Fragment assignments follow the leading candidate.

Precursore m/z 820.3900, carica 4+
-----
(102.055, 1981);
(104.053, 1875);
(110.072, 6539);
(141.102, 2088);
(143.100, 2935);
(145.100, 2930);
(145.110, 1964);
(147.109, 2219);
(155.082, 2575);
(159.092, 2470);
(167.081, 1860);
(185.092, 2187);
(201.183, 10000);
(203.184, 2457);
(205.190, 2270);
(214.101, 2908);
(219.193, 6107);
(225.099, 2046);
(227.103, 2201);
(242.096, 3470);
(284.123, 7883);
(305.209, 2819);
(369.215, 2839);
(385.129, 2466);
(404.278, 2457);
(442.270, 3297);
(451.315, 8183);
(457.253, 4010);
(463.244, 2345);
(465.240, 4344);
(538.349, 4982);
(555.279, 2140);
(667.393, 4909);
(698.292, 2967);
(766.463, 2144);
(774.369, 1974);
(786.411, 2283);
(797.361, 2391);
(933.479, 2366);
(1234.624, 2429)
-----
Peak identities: 451.315 [y1 +K[+304.2054]] | 538.349 [y2 +S] | 667.393 [y3 +E] | 766.463 [y4 +V] | 225.099 [b2 +SH] | 385.129 [b3 +C[+57.0215]] | 698.292 [b6 +IAE] | 797.361 [b7 +V] | 284.123 [int PAD] | 369.215 [int PSLA] | 555.279 [int PSLAAD] | 102.055 [imm. E] | 104.053 [imm. M] | 110.072 [imm. H]
Best match: SHC[+57.0215]IAEVENDEMPADLPSLAADFVESK[+304.2054] (0.90)
Modifications: carbamidomethylation on C3 and an iTRAQ 8-plex tag on K27
Formula: C133[13C]7H220N35[15N]O50S2
Error: -3.6 ppm
Cleavages seen: 8 of 26
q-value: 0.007
Source protein: Albumin (ALB, P02768)
Residues: 311-337
Taxon: Homo sapiens
Observed mass: 3277.531 Da
Order taken from the database: S1-H2, I4-E6, E8-F23

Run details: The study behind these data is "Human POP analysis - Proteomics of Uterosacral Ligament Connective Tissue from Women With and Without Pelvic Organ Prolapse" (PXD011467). The sample under study is from Homo sapiens. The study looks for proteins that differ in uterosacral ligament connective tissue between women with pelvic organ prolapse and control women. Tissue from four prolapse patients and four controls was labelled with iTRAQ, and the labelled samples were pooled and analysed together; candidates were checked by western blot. Experimental condition: material: uterosacral ligament connective tissue. Protein cleavage by trypsin. Instrument for these spectra: Q Exactive.